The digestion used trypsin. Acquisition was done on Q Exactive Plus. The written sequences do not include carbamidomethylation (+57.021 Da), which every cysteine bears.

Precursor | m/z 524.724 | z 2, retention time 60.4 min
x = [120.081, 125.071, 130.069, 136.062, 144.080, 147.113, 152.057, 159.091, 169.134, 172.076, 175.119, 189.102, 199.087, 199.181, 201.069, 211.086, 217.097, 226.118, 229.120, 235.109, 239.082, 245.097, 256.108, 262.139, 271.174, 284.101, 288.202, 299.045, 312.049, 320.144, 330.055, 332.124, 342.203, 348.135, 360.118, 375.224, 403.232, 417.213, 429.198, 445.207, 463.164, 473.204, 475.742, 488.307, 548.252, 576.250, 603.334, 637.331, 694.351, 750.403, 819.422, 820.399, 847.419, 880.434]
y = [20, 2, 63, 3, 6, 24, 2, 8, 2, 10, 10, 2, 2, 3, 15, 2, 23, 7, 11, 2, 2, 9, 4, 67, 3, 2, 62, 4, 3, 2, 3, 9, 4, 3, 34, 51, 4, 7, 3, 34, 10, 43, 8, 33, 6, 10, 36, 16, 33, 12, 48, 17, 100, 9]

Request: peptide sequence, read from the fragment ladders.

The precursor at m/z 524.724 with charge 2+ has a neutral mass of 1047.433 Da.

Reading from the C-terminal end, the y series starts at water plus a proton (19.018):
y1 147.113: +128.095 = K
y2 262.139: +115.026 = D
y3 375.224: +113.085 = L/I
y4 488.307: +113.083 = L/I
y5 603.334: +115.027 = D
y6 750.403: +147.069 = F
Remaining mass between the last y ion and MH+: 298.04 = an unread stretch

Sequence with mass gaps: [298.04]FDLLDK. L = Leu or Ile.

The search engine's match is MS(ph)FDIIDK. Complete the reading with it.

MS(ph) accounts for the 298.04 gap (calc. 298.039).
Its calculated mass is 1047.435 Da, and the precursor gives 1047.433.

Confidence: firm
Fragment annotation: 262.14 is y2, 375.22 is y3, 819.42 is y7-98, 603.33 is y5, 488.31 is y4, 147.11 is y1, 120.08 is F immonium, 201.07 is b2-98, 750.40 is y6, 463.16 is b4-98, 576.25 is b5-98, 299.05 is b2, 342.20 is internal DII, 348.14 is b3-98